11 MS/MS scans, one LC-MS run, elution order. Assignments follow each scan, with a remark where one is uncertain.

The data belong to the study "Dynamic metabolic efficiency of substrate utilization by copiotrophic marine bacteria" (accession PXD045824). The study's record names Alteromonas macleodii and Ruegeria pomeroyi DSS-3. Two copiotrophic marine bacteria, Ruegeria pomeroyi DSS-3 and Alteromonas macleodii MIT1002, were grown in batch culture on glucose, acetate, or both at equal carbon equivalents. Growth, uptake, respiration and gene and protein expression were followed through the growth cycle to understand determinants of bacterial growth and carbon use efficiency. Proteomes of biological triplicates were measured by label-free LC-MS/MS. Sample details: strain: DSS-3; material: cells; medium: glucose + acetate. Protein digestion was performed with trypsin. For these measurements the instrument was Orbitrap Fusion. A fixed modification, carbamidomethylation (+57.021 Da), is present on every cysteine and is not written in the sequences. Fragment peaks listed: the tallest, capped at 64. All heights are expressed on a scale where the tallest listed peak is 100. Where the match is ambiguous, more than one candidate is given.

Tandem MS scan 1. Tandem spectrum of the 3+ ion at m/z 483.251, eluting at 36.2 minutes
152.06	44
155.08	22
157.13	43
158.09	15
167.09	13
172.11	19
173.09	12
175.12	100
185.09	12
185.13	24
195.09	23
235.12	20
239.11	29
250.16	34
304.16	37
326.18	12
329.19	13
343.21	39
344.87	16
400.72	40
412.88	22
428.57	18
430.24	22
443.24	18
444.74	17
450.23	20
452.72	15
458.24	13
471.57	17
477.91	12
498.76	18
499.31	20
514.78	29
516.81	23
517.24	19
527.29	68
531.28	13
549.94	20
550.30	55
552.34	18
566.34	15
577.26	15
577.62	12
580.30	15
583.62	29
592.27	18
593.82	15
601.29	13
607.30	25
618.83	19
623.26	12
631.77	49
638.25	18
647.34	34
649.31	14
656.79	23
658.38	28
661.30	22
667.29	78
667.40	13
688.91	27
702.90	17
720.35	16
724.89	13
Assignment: GPGHALDATEPARR, 99%
Modifications: none
Source protein: Beta-lactamase (SPO1641, Q5LSX3)
Location: 110-123
Neutral mass: 1446.731 Da
Order taken from the database: G1-P2, A8-E10, P11-R13
Annotation: 175.12 (y1), 550.30 (y10++), 400.72 (y7++), 647.34 (y12++), 250.16 (y4++), 514.78 (y9++), 412.88 (y11+++), 155.08 (b2), 499.31 (y4), 618.83 (y11++), 158.09 (y1-NH3), 458.24 (y8++)

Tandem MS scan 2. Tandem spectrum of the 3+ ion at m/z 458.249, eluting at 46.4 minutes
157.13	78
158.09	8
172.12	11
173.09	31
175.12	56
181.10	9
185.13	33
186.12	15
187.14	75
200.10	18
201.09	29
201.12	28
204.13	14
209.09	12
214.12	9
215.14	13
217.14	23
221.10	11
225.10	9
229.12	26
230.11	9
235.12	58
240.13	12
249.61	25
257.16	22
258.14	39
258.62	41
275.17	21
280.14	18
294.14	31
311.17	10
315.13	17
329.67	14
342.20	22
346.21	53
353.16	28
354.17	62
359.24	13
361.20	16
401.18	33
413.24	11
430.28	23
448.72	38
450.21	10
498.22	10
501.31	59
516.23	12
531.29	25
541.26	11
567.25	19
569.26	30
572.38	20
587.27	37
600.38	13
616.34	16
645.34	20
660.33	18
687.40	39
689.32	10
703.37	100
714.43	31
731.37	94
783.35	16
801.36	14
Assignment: HPHSGAVDLLAQK, 99%
Modifications: none
Source protein: Aspartate carbamoyltransferase catalytic subunit (pyrB, Q5LX75)
Location: 109-121
Neutral mass: 1371.725 Da
Order taken from the database: H1-P2, H3-S4, Q12-K13
Annotation: 354.17 (b3-H2O), 235.12 (b2), 346.21 (y3), 258.62 (b5++), 258.14 (y2-NH3), 687.40 (y6), 448.72 (b9-H2O++), 587.27 (b6), 401.18 (b8++), 294.14 (b6++), 569.26 (b6-H2O), 353.16 (int HSGA), 249.61 (b5-H2O++), 342.20 (int DLL), 257.16 (y2-H2O), 275.17 (y2), 572.38 (y5), 783.35 (b8-H2O), 801.36 (b8), 516.23 (b5), 413.24 (int DLLA), 221.10 (b4-H2O++), 450.21 (int PHSGA), 498.22 (b5-H2O), 230.11 (b4++)
Further peaks fit a co-eluting peptide: AENVAAAIR (2+), giving 175.12 (y1), 201.09 (b2), 315.13 (b3), 359.24 (y3), 430.28 (y4), 501.31 (y5), 600.38 (y6), 714.43 (y7)

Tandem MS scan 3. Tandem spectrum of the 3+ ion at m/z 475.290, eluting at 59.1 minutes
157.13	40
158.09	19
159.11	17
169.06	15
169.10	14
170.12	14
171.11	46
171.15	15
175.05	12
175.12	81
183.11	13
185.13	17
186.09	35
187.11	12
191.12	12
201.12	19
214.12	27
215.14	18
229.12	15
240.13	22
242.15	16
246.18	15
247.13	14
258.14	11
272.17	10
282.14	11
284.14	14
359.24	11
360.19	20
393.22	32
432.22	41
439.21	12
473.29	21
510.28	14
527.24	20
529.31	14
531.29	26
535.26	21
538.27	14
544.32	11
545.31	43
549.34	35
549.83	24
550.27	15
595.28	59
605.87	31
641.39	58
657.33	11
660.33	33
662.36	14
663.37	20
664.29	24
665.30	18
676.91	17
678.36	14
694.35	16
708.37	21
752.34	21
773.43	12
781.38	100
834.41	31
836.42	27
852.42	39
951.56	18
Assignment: AAALGLNRKPWVK, 90%
Modifications: none
Source protein: Aconitate hydratase (acnA, Q5LR20)
Location: 457-469
Neutral mass: 1422.848 Da
Order taken from the database: L4-K9, P10-W11, V12-K13
Annotation: 641.39 (y11++), 605.87 (y10++), 214.12 (b3), 676.91 (y12++), 246.18 (y2), 529.31 (y4)

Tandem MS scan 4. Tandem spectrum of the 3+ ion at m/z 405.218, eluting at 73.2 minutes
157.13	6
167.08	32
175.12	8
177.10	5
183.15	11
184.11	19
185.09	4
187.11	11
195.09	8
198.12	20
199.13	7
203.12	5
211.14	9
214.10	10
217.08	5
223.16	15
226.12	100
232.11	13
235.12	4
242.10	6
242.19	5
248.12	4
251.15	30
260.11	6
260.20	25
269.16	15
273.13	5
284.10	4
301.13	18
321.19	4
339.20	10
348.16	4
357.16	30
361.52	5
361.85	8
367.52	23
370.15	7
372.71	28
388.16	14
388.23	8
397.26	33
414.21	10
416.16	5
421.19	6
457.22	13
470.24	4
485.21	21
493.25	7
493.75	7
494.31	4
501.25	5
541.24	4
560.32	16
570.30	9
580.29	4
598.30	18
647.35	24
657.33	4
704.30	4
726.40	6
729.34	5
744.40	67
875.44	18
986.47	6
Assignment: LPQMPSYHLK, 99%
Modifications: none
Source protein: AMP nucleosidase (amn, Q5LM19)
Location: 258-267
Neutral mass: 1212.632 Da
Order taken from the database: L9-K10
Annotation: 744.40 (y6), 397.26 (y3), 357.16 (int PQM), 372.71 (y6++), 260.20 (y2), 647.35 (y5), 367.52 (y9+++), 485.21 (int PSYH), 598.30 (int PSYHL), 875.44 (y7), 560.32 (y4), 388.16 (int SYH), 183.15 (a2), 339.20 (b3), 414.21 (int YHL), 211.14 (b2), 493.75 (y8-NH3++), 370.15 (int SYH-H2O), 199.13 (y3++), 493.25 (y8-H2O++), 726.40 (y6-H2O), 986.47 (y8-NH3), 501.25 (int SYHL), 242.19 (y2-H2O), 470.24 (b4), 541.24 (int PQMPS), 321.19 (b3-H2O), 348.16 (int PSY)

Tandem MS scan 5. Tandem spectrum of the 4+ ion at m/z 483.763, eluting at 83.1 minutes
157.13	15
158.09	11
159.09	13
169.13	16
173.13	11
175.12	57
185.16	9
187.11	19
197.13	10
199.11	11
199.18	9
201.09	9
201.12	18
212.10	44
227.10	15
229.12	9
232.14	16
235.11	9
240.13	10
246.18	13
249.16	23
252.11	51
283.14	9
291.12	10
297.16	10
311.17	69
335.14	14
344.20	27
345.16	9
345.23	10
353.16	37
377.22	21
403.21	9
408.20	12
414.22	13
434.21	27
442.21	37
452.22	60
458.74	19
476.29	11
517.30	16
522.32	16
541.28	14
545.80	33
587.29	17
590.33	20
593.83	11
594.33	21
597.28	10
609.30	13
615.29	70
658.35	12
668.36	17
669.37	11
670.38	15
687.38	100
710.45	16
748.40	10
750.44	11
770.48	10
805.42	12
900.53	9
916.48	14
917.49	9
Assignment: LRLEVVHADGPPGEMALK, 45%; alternatively anything else, 55%
Neutral mass: 1931.023 Da
Annotation: 545.80 (b10++), 594.33 (b11++), 710.45 (b6), 517.30 (b9++), 408.20 (y12+++), 900.53 (b8-H2O)
Further peaks fit a co-eluting peptide: HNTVYFPNVMVK (3+), giving 246.18 (y2), 252.11 (b2), 353.16 (b3), 377.22 (y3), 452.22 (b4), 476.29 (y4), 590.33 (y5), 615.29 (b5), 687.38 (y6)

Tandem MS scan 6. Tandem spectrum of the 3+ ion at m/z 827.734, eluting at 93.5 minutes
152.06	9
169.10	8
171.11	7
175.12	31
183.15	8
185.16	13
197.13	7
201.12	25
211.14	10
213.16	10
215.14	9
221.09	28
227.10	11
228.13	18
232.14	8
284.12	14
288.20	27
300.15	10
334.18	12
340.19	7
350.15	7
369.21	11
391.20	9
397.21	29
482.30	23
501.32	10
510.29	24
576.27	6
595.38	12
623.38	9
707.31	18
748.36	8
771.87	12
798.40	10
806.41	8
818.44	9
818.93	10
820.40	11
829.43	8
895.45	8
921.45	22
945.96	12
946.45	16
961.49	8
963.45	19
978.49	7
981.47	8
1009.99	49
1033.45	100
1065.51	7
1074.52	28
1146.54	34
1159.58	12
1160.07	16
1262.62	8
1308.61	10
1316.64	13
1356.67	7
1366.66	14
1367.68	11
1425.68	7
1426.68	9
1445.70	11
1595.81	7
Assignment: YGLEGATLRPDCNITLMQSEGR, 99%
Modifications: only the fixed ones
Source protein: Metallo-beta-lactamase family protein (SPO0788, Q5LVB4)
Location: 70-91
Neutral mass: 2480.180 Da
Order taken from the database: L8-R9, P10-D11, C12-I14, Q18-E20
Annotation: 1009.99 (y18++), 175.12 (y1), 1074.52 (y19++), 221.09 (b2), 921.45 (y8), 707.31 (y6), 1159.58 (y21++), 945.96 (y16++), 334.18 (b3), 771.87 (b14-H2O++), 820.40 (y7), 300.15 (int GLE), 1308.61 (y11), 895.45 (y15++), 981.47 (y17++), 232.14 (y2), 961.49 (b9), 1065.51 (y19-H2O++), 576.27 (y5)
Further peaks fit a co-eluting peptide: LPEGILPCCDVINR (2+), giving 211.14 (b2), 340.19 (b3), 397.21 (b4), 501.32 (y4), 510.29 (b5), 623.38 (b6), 1033.45 (y8), 1146.54 (y9), 1316.64 (y11)

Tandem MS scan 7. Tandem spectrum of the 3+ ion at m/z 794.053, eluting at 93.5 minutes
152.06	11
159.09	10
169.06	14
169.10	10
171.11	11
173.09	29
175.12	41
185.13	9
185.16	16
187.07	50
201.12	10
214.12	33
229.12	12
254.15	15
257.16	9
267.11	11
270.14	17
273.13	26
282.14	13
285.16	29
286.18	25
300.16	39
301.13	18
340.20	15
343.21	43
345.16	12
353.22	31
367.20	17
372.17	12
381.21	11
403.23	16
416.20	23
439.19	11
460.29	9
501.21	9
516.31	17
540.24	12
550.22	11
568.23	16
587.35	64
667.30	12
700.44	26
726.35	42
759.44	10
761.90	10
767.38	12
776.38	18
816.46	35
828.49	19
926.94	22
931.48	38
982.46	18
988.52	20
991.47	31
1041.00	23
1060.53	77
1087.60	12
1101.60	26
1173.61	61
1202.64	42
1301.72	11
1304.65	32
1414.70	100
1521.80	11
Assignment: EGLVETAEHPDDVCQIALVER, 99%
Modifications: only the fixed ones
Source protein: Adenine deaminase (ade, Q5LM18)
Location: 438-458
Neutral mass: 2379.137 Da
Order taken from the database: E1-G2, T6-E8, P10-D12, V19-E20
Annotation: 1414.70 (y12), 587.35 (y5), 187.07 (b2), 175.12 (y1), 300.16 (b3), 991.47 (y17++), 173.09 (int TA), 700.44 (y6), 1041.00 (y18++), 926.94 (y16++), 988.52 (y8), 828.49 (y7), 776.38 (y13++), 982.46 (y17-H2O++), 516.31 (y4), 403.23 (y3), 169.06 (b2-H2O), 282.14 (b3-H2O), 1087.60 (y9), 229.12 (int VE), 767.38 (y13-H2O++), 439.19 (int TAEH), 171.11 (int GL), 267.11 (int EH), 381.21 (b4-H2O), 201.12 (int VE-CO), 185.13 (int IA)
Further peaks fit a co-eluting peptide: AAAAMIEDGGLETALR (2+), giving 214.12 (b3), 285.16 (b4), 416.20 (b5), 460.29 (y4), 759.44 (y7), 816.46 (y8), 931.48 (y9), 1060.53 (y10), 1173.61 (y11), 1304.65 (y12)

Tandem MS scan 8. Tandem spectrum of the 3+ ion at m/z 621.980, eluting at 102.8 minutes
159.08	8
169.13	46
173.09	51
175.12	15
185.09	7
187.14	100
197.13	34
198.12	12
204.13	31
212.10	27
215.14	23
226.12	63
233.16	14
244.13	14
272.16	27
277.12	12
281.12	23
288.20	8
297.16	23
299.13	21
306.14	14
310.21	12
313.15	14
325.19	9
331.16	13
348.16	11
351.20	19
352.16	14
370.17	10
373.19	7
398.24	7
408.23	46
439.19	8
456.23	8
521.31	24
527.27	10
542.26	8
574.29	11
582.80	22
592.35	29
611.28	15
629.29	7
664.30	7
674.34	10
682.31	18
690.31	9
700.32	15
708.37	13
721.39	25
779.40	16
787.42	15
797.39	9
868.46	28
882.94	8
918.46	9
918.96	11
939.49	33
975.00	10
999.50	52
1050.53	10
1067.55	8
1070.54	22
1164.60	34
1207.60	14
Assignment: TAASPNSAPQAFEALGFGK, 99%
Modifications: none
Source protein: Lipoprotein (SPO0346a, V5UYD5)
Location: 53-71
Neutral mass: 1862.918 Da
Order taken from the database: T1-A2, P5-N6, G18-K19
Annotation: 226.12 (b3-H2O), 173.09 (b2), 408.23 (y4), 1164.60 (y11), 939.49 (y9), 204.13 (y2), 592.35 (y6), 868.46 (y8), 212.10 (int PN), 721.39 (y7), 521.31 (y5), 297.16 (int APQ), 281.12 (int SPN-H2O), 582.80 (y11++), 299.13 (int SPN), 351.20 (y3), 682.31 (b8-H2O), 700.32 (b8), 611.28 (b7-H2O), 244.13 (b3), 313.15 (b4-H2O), 331.16 (b4), 277.12 (int FE), 348.16 (int AFE), 574.29 (y11-NH3++), 370.17 (int ASPN), 1050.53 (y10-NH3), 159.08 (int AS), 542.26 (b6), 1067.55 (y10), 629.29 (b7), 185.09 (int SP)
Further peaks fit a co-eluting peptide: TIGAPVLATASVAQHAPDLFASHGR (4+), giving 175.12 (y1), 215.14 (b2), 272.16 (b3), 456.23 (y4), 527.27 (y5), 787.42 (y7), 999.50 (y9), 1070.54 (y10), 1207.60 (y11)

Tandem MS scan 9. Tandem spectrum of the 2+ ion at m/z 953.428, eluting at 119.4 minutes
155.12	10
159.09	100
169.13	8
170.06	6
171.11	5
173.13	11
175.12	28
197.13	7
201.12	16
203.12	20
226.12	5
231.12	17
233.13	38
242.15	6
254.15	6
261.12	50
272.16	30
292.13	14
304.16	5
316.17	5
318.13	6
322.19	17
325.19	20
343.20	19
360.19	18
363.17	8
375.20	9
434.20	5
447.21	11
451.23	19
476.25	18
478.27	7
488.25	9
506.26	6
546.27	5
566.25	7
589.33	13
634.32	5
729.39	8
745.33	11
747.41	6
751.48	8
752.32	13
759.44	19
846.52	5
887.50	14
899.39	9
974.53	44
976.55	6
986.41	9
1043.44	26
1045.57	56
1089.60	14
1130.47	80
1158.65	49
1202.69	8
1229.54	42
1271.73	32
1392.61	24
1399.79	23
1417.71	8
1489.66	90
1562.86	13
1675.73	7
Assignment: VMWPYVSGSFGEDEFR, 99%
Modifications: none
Source protein: Threonine synthase (thrC, Q5LNY2)
Location: 58-73
Neutral mass: 1904.841 Da
Order taken from the database: V1-M2, G11-E12
Annotation: 159.09 (immonium W), 1489.66 (y13), 1130.47 (y10), 261.12 (int PY), 1229.54 (y11), 233.13 (int PY-CO), 175.12 (y1), 1043.44 (y9), 1392.61 (y12), 203.12 (a2), 451.23 (y3), 360.19 (int PYV), 322.19 (y2), 231.12 (b2), 292.13 (int GSF), 752.32 (y6), 745.33 (y13++), 899.39 (y7), 986.41 (y8), 566.25 (y4), 1675.73 (y14), 318.13 (int MW), 434.20 (y3-NH3), 546.27 (int WPYV)
Further peaks fit a co-eluting peptide: SLAAYQLLASQGLLTAER (2+), giving 201.12 (b2), 272.16 (b3), 304.16 (y2), 343.20 (b4), 476.25 (y4), 506.26 (b5), 589.33 (y5), 634.32 (b6), 747.41 (b7), 759.44 (y7), 887.50 (y8), 974.53 (y9), 1045.57 (y10), 1158.65 (y11), 1271.73 (y12), 1399.79 (y13), 1562.86 (y14)

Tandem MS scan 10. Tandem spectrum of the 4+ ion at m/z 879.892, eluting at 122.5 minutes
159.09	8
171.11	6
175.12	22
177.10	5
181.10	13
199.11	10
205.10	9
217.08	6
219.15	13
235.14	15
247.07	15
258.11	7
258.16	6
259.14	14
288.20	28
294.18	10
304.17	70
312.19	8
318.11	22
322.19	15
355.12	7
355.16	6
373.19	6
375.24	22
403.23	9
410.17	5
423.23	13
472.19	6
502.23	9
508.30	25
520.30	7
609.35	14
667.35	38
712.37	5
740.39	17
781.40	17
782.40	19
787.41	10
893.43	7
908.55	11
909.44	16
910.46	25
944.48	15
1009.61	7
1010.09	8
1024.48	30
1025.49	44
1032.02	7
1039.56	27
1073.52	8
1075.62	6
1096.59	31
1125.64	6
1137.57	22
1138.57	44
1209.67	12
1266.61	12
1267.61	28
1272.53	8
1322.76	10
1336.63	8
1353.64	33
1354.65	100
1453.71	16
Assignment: YVPTIWVDPDGCEHWVMDDGAEGFMTPHVR, 60%; alternatively anything else, 40%
Neutral mass: 3515.539 Da
Annotation: 508.30 (y4), 175.12 (y1), 740.39 (y6), 944.48 (y8), 235.14 (a2), 609.35 (y5), 1073.52 (y9), 159.09 (immonium W)
Further peaks fit a co-eluting peptide: VGFVSELDQNPFTFR (2+), giving 304.17 (b3), 322.19 (y2), 403.23 (b4), 423.23 (y3), 667.35 (y5), 781.40 (y6), 1024.48 (y8), 1137.57 (y9), 1266.61 (y10), 1353.64 (y11)

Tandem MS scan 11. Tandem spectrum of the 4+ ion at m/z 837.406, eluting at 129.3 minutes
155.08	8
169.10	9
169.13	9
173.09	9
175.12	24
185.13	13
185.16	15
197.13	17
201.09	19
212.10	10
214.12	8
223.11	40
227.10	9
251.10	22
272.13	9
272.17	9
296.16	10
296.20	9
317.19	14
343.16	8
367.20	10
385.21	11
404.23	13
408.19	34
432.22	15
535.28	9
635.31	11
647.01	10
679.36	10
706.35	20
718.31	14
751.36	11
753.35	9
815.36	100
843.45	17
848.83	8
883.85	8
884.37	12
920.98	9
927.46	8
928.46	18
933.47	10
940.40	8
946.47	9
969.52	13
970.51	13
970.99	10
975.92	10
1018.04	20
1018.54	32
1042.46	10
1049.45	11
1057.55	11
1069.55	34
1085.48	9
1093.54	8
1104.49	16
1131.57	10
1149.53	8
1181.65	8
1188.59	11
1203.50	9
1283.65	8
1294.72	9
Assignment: FSPDGQTVLFSLAQGGNTDLYAMNIASGQSTR, 60%; alternatively anything else, 40%
Neutral mass: 3345.595 Da
Annotation: 815.36 (b8-NH3), 175.12 (y1), 706.35 (y7), 928.46 (b9-NH3), 635.31 (y6), 933.47 (y9), 927.46 (b9-H2O)